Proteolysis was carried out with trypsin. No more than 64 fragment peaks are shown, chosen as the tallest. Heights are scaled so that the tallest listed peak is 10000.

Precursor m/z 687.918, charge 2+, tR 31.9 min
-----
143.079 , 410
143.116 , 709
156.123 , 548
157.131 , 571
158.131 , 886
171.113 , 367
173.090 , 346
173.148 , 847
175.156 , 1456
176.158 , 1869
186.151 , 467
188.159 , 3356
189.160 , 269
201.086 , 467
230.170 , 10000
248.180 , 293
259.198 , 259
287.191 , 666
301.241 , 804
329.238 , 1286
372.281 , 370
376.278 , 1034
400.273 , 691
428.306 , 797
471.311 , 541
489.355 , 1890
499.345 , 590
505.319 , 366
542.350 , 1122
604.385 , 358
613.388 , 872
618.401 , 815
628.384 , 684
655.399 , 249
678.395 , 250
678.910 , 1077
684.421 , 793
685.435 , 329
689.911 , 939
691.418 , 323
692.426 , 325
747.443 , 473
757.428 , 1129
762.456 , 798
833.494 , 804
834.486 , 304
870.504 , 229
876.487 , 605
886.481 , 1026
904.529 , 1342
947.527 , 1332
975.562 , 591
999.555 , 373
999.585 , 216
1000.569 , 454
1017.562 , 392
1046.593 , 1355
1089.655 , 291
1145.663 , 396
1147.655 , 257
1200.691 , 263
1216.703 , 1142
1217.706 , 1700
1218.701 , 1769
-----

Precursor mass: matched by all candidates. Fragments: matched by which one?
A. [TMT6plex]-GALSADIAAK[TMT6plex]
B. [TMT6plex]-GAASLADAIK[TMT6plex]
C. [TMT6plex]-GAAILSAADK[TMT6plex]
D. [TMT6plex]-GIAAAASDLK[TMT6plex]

Answer: D

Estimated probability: 99%
Assignments: 230.170 whole tag, 489.355 y2, 904.529 y7, 542.350 b4, 678.910 parent-H2O 2+, 376.278 y1, 886.481 b8, 613.388 b5, 833.494 y6, 762.456 y5, 684.421 b6, 400.273 b2, 287.191 b1, 975.562 y8, 471.311 b3, 999.555 b9, 372.281 a2, 604.385 y3, 691.418 y4, 259.198 a1